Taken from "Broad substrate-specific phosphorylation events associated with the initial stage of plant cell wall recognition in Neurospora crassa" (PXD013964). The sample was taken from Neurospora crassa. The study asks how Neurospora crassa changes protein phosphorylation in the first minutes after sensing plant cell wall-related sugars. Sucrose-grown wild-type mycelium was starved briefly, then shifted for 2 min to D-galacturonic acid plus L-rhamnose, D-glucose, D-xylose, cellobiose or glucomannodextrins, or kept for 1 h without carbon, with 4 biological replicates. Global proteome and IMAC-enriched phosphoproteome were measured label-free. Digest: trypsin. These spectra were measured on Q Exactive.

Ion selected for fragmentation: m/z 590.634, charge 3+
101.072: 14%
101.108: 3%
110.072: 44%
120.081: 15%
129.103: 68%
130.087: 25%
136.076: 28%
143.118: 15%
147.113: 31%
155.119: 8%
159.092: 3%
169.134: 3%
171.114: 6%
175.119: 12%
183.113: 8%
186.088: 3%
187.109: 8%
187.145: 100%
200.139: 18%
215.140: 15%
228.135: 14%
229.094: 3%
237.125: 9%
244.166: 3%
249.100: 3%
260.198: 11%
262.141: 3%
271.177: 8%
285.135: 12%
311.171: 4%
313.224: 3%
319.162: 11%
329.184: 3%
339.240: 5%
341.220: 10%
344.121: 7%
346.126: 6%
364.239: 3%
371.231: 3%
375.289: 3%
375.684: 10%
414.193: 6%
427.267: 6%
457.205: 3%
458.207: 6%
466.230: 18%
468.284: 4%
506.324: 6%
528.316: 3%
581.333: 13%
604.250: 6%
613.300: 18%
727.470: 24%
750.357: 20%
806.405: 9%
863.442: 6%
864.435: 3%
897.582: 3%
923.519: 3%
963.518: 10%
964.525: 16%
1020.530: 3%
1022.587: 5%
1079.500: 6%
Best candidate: KAGGITYDTIHFFGDK
Match confidence: high
Could also be: none found
PTMs: none
Molecular formula: C82H120N20O24
Intensity explained: 48%
Protein: Phosphomannomutase (sec53, Q7SCR9)
Residues: 221-236
Organism: Neurospora crassa
Measured neutral mass: 1768.880 Da
Order not shown by the fragments: K1-A2, G3-I5, Y7-D8
Interpreted peaks:
101.072: 14% (?)
101.108: 3% (a1+)
110.072: 44% (H immonium)
120.081: 15% (b3-H2O++)
129.103: 68% (y1-H2O+)
130.087: 25% (y1-NH3+)
136.076: 28% (Y immonium)
143.118: 15% (?)
147.113: 31% (y1+)
155.119: 8% (?)
159.092: 3% (?)
169.134: 3% (?)
171.114: 6% (?)
175.119: 12% (?)
183.113: 8% (b2-NH3+)
186.088: 3% (internal AGG)
187.109: 8% (?)
187.145: 100% (?)
200.139: 18% (b2+)
215.140: 15% (?)
228.135: 14% (internal GGI)
229.094: 3% (?)
237.125: 9% (?)
244.166: 3% (?)
249.100: 3% (?)
260.198: 11% (?)
262.141: 3% (y2+)
271.177: 8% (?)
285.135: 12% (?)
311.171: 4% (?)
313.224: 3% (?)
319.162: 11% (y3+)
329.184: 3% (internal GGIT)
339.240: 5% (?)
341.220: 10% (?)
344.121: 7% (?)
346.126: 6% (?)
364.239: 3% (?)
371.231: 3% (?)
375.289: 3% (?)
375.684: 10% (y6++)
414.193: 6% (?)
427.267: 6% (b5+)
457.205: 3% (?)
458.207: 6% (?)
466.230: 18% (y4+)
468.284: 4% (?)
506.324: 6% (?)
528.316: 3% (b6+)
581.333: 13% (?)
604.250: 6% (?)
613.300: 18% (y5+)
727.470: 24% (?)
750.357: 20% (y6+)
806.405: 9% (b8+)
863.442: 6% (y7+)
864.435: 3% (?)
897.582: 3% (?)
923.519: 3% (?)
963.518: 10% (?)
964.525: 16% (?)
1020.530: 3% (b10+)
1022.587: 5% (?)
1079.500: 6% (?)